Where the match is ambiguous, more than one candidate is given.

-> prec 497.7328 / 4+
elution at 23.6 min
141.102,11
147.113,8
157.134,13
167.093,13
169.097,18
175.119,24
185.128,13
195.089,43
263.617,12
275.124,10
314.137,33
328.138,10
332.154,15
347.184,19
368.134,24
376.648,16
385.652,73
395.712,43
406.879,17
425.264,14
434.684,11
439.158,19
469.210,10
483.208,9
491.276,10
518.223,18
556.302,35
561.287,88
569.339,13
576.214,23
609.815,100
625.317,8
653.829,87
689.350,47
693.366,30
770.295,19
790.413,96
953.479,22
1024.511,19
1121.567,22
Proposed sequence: GHHHGEDPPAYPHMHIR
Estimated confidence: secure
PTMs: none; Chemical formula: C87H122N30O23S; Calculated monoisotopic mass: 1986.9020 Da; Share of listed intensity explained: 75%; Backbone bonds with an ion: 13 of 16; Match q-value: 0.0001; Precursor neutral mass: 1986.902 Da
Labelled peaks: 141.102 = int. PA-CO; 167.093 = a2; 169.097 = int. PA; 175.119 = y1; 195.089 = b2; 263.617 = b5++; 275.124 = int. HH; 314.137 = b3-H2O; 328.138 = b6++; 347.184 = y5++; 376.648 = b7-H2O++; 385.652 = b7++; 395.712 = y6++; 406.879 = y10+++; 425.264 = y3; 439.158 = int. HGED; 469.210 = b4; 518.223 = b10++; 556.302 = y4; 561.287 = y9++; 609.815 = y10++; 693.366 = y5; 770.295 = b7; 790.413 = y6; 953.479 = y7; 1024.511 = y8; 1121.567 = y9

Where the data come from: In terms of species, the sample is from Arabidopsis thaliana. Sample conditions: strain: PSB-D; material: cell suspension culture. Digestion was done with trypsin. Mass spectrometer used: Q Exactive.